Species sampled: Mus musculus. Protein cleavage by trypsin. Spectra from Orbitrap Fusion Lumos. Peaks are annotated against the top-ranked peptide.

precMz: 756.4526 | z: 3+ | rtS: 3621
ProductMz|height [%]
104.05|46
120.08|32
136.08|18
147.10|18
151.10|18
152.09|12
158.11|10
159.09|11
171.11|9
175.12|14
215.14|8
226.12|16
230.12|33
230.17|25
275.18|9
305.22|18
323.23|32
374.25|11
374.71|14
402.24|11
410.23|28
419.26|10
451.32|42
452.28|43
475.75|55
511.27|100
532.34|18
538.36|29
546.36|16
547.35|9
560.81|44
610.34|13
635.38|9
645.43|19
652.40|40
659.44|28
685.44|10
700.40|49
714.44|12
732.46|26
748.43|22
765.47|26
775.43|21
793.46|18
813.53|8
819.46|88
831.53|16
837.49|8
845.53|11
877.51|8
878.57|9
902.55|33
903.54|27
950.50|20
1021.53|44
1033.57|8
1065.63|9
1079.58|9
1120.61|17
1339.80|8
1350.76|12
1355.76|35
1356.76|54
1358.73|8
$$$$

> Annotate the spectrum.
y1 +K(tmtpro): 451.32
y2 +S: 538.36
y3 +N: 652.40
y4 +L: 765.47
y5 +L: 878.57
b2 +(tmtpro)-EI: 547.35
b5 +SGG: 748.43
b6 +A: 819.46
b7 +M: 950.50
b8 +A: 1021.53
b9 +V: 1120.61
y3-NH3: 635.38
y4-H2O^2: 374.25
imm. M: 104.05
cleaved tag: 305.22

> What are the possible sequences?
(tmtpro)-EISGGAMAVVAVLLNSK(tmtpro)
Probability correct: 99%

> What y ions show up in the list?
y1, y2, y3, y4 and y5.